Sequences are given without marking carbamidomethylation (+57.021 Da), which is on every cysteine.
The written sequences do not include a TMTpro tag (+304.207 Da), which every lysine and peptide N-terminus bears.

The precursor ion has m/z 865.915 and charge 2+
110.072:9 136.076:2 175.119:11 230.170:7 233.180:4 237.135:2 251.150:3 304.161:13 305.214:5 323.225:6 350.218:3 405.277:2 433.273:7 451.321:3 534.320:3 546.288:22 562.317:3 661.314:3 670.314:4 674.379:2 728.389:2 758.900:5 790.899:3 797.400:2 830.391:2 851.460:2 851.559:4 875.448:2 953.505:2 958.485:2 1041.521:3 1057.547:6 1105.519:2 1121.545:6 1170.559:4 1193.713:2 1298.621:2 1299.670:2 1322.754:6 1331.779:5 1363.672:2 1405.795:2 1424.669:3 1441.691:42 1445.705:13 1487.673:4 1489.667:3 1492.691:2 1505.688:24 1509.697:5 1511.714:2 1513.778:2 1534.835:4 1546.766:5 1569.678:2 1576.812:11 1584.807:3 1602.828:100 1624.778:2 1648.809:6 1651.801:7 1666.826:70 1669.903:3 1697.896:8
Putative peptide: QEM(+15.99)M(+15.99)ITDLEER, 90%
Formula: C64[13C]7H120N16[15N]2O27S2
Monoisotopic mass: 1729.8187 Da
Intensity explained: 17%
Bonds covered: 8 of 10
Source protein: Myosin-10 isoform X1 (LOC103064982, A0A9F5N6L5)
Location: 1038-1048
Observed mass: 1729.815 Da
Order taken from the database: I5-T6
Peak identities: y1 at 175.119, y2 at 304.161, y4 at 546.288, y5 at 661.314, y7 at 875.448, b1 at 433.273, b2 at 562.317, b8 at 1298.621, y8-CH4SO at 958.485, y9-CH4SO at 1105.519, b7-CH4SO at 1121.545, b9-CH4SO at 1363.672, a1 at 405.277, a2 at 534.320, tag ion at 305.214

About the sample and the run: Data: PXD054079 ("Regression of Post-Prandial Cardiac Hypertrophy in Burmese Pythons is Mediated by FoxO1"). The sample analysed here came from Python bivittatus. Protease used: trypsin. Measured on Q Exactive HF-X. Multiply charged fragments may be listed at their singly charged m/z, since the data were charge-deconvoluted.